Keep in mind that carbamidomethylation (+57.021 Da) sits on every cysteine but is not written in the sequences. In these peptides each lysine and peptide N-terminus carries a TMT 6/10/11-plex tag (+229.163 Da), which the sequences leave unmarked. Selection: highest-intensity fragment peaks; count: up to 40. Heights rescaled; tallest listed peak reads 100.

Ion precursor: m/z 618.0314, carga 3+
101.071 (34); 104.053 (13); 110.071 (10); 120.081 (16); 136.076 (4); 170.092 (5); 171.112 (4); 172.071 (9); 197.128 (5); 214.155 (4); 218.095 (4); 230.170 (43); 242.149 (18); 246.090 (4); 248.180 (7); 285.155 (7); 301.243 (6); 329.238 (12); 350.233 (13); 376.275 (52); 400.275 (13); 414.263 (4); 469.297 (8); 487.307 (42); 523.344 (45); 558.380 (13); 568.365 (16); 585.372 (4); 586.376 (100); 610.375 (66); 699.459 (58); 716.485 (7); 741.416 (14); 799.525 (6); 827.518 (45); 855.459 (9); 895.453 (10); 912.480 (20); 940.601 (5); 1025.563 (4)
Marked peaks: 376.275 [y1 +K], 523.344 [y2 +F], 610.375 [y3 +S], 741.416 [y4 +M], 855.459 [y5 +N], 912.480 [y6 +G], 1025.563 [y7 +L], 329.238 [b1 +V], 400.275 [b2 +A], 487.307 [b3 +S], 586.376 [b4 +V], 699.459 [b5 +L], 827.518 [b6 +Q], 940.601 [b7 +L], 895.453 [y6-NH3], 469.297 [b3-H2O], 568.365 [b4-H2O], 301.243 [a1], 558.380 [a4], 799.525 [a6], 171.112 [internal LG], 172.071 [internal GN], 214.155 [internal LQ-CO], 218.095 [internal NM-CO], 242.149 [internal LQ], 246.090 [internal NM], 285.155 [internal LGN], 101.071 [imm Q], 104.053 [imm M], 120.081 [imm F], 230.170 [cleaved tag]
Call: VASVLQLGNMSFK
Probability correct: 99%
Chemical formula: C78[13C]8H144N18[15N]2O22S
Precursor error: +1.6 ppm
Intensity explained: 92%
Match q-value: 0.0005
Species: Oreochromis niloticus
Peptide ends: one end was not made by the enzyme

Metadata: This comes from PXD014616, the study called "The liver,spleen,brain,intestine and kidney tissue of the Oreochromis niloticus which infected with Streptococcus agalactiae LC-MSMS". Organism(s): Oreochromis niloticus niloticus. Tissue lysis in urea/SDS, reduction, alkylation, trypsin digestion, TMT labelling, pooling, high-pH reversed-phase fractionation, then nanoLC C18 with Q Exactive MS/MS (m/z 350-1300). The sample: fraction: 10. Digestion of the proteins employed trypsin. Tandem mass spectra were obtained on Q Exactive by means of HCD fragmentation.